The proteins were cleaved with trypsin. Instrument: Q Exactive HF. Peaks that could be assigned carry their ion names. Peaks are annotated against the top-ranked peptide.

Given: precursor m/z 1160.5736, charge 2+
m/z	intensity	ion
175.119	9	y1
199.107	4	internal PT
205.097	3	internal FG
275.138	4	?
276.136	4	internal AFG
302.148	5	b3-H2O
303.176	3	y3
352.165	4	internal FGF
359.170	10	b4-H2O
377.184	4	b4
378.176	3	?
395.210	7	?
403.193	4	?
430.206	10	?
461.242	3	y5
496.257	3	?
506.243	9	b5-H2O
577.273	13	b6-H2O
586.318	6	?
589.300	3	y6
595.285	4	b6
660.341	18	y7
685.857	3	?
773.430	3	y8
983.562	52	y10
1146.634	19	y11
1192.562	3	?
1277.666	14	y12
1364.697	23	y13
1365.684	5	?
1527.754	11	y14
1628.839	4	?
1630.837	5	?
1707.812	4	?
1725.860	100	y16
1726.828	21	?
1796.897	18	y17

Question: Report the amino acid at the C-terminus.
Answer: R, arginine.

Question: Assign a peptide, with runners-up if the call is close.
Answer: TAFGFAPTYSMYPLIAQGTGAR (99%)